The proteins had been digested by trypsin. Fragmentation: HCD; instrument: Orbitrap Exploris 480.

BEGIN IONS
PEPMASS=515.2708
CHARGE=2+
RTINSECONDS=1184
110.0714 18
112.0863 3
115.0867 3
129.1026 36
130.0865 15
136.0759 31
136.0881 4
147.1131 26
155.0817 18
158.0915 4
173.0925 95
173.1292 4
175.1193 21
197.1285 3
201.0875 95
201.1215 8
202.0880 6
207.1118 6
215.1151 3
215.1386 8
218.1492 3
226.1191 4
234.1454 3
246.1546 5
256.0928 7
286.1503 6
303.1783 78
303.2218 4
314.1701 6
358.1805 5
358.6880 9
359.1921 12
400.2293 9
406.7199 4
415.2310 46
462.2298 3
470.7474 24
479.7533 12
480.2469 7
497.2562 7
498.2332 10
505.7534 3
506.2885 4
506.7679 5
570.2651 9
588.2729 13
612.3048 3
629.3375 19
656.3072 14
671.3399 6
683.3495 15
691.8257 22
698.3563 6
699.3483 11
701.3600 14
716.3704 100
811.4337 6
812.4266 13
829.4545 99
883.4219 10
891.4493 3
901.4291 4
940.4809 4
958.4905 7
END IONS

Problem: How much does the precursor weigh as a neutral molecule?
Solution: Computed: 1028.527 Da. Method: (m/z − 1.00728) × 2.

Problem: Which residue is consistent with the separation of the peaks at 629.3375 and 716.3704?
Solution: Taking the difference yields 87.0329, in agreement with serine (S), residue mass 87.0320.

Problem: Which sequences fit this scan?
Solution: AELSNRPDK
Confidence: 99%

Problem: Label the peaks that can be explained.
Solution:
imm(R-NH3)	112.0863
y1-H2O	129.1026
y1-NH3	130.0865
y1	147.1131
a2	173.0925
b2	201.0875
b3	314.1701
y6 2+	358.6880
y3	359.1921
y7-NH3 2+	406.7199
y7 2+	415.2310
y8-H2O 2+	470.7474
y8 2+	479.7533
y5-NH3	612.3048
y5	629.3375
y6-H2O	698.3563
y6-NH3	699.3483
y6	716.3704
y7-NH3	812.4266
y7	829.4545
b8	883.4219
y8-H2O	940.4809
y8	958.4905

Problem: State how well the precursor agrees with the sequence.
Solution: The theoretical value, m/z 515.2698, yields a relative error of +1.9 ppm.

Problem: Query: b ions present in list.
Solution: b2, b3 and b8.

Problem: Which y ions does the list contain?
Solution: y1, y3, y5, y6, y7 and y8.

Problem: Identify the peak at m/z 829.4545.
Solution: Peak at m/z 829.4545, assigned y7: the last 7 residues (LSNRPDK), charge 1+.